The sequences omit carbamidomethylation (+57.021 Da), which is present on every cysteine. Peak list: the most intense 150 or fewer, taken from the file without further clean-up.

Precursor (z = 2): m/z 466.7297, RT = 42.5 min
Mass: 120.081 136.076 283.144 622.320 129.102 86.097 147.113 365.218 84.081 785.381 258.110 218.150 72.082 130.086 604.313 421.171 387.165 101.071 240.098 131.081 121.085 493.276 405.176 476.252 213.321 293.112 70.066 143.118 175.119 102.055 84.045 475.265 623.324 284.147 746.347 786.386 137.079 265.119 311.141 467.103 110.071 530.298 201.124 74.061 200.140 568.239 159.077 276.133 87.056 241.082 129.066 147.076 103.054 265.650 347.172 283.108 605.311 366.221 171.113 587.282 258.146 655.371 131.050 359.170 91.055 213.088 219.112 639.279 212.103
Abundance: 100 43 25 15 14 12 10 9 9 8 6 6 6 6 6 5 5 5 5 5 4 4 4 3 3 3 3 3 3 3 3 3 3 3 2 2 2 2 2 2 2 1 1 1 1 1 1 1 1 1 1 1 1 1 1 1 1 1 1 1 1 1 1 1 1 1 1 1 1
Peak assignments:
147.11 → y1 +K
218.15 → y2 +A
365.22 → y3 +F
493.28 → y4 +Q
622.32 → y5 +E
785.38 → y6 +Y
311.14 → b2 +FY
568.24 → b4 +EQ
129.10 → y1-H2O
130.09 → y1-NH3
200.14 → y2-H2O
201.12 → y2-NH3
475.27 → y4-H2O
476.25 → y4-NH3
604.31 → y5-H2O
283.14 → a2
219.11 → internal FA
240.10 → internal EQ-H2O
258.11 → internal EQ
265.12 → internal YE-CO
276.13 → internal QF
293.11 → internal YE
347.17 → internal QFA
387.17 → internal EQF-H2O
405.18 → internal EQF
421.17 → internal YEQ
84.05 → imm. E-H2O
84.08 → imm. K-NH3
101.07 → imm. Q
102.06 → imm. E
120.08 → imm. F
136.08 → imm. Y
121.09 → imm. F 13C
137.08 → imm. Y 13C
284.15 → a2 13C
366.22 → y3 13C
623.32 → y5 13C
786.39 → y6 13C
Candidate: FYEQFAK (confidence 0.99)
Theoretical neutral mass: 931.4440 Da; Precursor mass error: +0.9 ppm; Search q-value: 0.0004; Source protein: Histidine kinase/HSP90-like ATPase domain-containing protein (DPMN_094843, A0A9D4L5F0); Protein positions: 427-433; Taxon: Dreissena polymorpha; Observed mass: 931.445 Da; Order taken from the database: none

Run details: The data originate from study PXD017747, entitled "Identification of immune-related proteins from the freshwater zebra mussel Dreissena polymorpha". The sample material stems from Dreissena polymorpha. Proteolytic enzyme: trypsin. Analysis was carried out on Q Exactive HF.